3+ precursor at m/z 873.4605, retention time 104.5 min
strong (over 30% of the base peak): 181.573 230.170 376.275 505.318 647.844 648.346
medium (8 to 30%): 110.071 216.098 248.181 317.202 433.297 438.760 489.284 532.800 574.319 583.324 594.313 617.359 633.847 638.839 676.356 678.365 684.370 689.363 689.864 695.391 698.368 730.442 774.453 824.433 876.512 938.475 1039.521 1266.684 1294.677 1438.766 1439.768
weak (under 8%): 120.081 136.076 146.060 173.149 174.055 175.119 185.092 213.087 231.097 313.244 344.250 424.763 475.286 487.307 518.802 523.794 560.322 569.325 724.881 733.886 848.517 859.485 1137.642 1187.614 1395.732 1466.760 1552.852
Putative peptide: [+229.1629]-RTFLETSTETALTNEW[+3.9949]EK[+229.1629] 0.90
Modified residues: a TMT 6/10/11-plex tag on the N-terminus, oxidation to kynurenine on W16 and a TMT 6/10/11-plex tag on K18
Chemical formula: C109[13C]8H186N26[15N]2O39
Monoisotopic mass: 2617.3641 Da
Precursor error: -1.7 ppm
Taxon: Mus musculus
Measured neutral mass: 2617.360 Da
Labelled peaks: y1+ +K[+229.1629] (376.275), y2+ +E (505.318), y3+ +W[+3.9949] (695.391), y4+ +E (824.433), y5+ +N (938.475), y6+ +T (1039.521), b5+ (876.512), b5++ (438.760), b6++ +T (489.284), b7++ +S (532.800), b8++ +T (583.324), b9+ +E (1294.677), b9++ (647.844), b10+ +T (1395.732), b10++ (698.368), b11+ +A (1466.760), b11++ (733.886), y2-H2O+ (487.307), y3-NH3+ (678.365), b3-NH3+ (617.359), b4-NH3+ (730.442), b5-NH3+ (859.485), b7-H2O++ (523.794), b8-H2O++ (574.319), b9-H2O++ (638.839), b10-H2O++ (689.363), b11-H2O++ (724.881), a5+ (848.517), a9+ (1266.684), a11+ (1438.766), ET-H2O internal (213.087), TN internal (216.098), ET internal (231.097), imm. F (120.081), intact tag (230.170), b9++ iso1 (648.346), b10-H2O++ iso1 (689.864), a11+ iso1 (1439.768)

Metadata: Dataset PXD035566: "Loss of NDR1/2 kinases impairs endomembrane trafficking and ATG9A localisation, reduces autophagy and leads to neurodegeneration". The origin of the sample is Mus musculus. The sample: strain: C57BL/6J background; material: hippocampus; time: postnatal day 20; extract: total proteome (phospho-enrichment flow-through), high-pH reversed-phase fraction; tmt mix: 5 control and 5 Ndr1/2 double knockout hippocampi; fraction: high-pH fraction 4. The sample was digested using trypsin. Spectra from Orbitrap Eclipse, fragmentation method HCD.